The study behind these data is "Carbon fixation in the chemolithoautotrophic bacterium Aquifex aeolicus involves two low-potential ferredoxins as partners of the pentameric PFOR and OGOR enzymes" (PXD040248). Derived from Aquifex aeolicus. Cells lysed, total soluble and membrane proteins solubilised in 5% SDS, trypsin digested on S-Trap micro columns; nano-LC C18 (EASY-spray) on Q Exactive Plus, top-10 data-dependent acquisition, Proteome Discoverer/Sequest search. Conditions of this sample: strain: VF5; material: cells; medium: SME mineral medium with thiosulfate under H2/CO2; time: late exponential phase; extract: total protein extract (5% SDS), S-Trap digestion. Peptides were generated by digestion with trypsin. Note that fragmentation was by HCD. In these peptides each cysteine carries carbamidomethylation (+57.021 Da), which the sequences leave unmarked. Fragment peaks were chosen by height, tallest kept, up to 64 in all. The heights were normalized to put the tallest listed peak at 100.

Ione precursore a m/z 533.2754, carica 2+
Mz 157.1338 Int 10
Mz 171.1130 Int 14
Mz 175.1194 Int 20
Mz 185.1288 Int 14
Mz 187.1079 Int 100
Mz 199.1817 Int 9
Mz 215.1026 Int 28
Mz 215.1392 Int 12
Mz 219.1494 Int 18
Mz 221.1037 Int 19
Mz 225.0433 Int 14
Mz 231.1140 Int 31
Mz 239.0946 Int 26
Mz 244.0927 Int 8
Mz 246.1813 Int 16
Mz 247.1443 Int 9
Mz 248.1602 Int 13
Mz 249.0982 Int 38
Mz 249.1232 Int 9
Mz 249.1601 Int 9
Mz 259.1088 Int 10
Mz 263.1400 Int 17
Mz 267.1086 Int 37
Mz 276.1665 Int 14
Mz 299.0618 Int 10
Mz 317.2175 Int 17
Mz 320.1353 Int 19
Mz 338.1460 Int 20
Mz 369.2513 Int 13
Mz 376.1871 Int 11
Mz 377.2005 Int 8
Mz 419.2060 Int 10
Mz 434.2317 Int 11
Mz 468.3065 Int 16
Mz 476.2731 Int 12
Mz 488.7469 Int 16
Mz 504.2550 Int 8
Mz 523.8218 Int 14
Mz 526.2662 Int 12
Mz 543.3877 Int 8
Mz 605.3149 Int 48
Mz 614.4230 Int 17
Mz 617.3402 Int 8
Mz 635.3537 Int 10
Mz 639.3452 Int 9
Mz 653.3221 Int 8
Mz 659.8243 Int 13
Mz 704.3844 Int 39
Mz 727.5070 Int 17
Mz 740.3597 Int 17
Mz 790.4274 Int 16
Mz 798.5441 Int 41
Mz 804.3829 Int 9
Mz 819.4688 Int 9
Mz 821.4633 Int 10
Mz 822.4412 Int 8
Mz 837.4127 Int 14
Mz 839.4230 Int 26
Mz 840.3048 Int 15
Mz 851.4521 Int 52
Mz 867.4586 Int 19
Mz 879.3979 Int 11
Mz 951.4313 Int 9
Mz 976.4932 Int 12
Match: DVFVEVETK
Reliability: secure
Mods: none; Monoisotopic mass: 1064.5390 Da; Precursor error: -2.6 ppm; Explained intensity: 27%; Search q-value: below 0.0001; Protein: Bifunctional chorismate mutase/prephenate dehydratase (pheA, O67085); Position in protein: 125-133; Neutral mass: 1064.536 Da; Order taken from the database: D1-V2, T8-K9
Assignments: 248.1602 -> y2; 377.2005 -> y3; 476.2731 -> y4; 605.3149 -> y5; 704.3844 -> y6; 851.4521 -> y7; 215.1026 -> b2; 187.1079 -> a2; 376.1871 -> internal FVE
Probable second peptide in the scan: EHALALLAVK (2+), giving 246.1813 -> y2; 267.1086 -> b2; 317.2175 -> y3; 338.1460 -> b3; 543.3877 -> y5; 614.4230 -> y6; 635.3537 -> b6; 727.5070 -> y7; 798.5441 -> y8; 819.4688 -> b8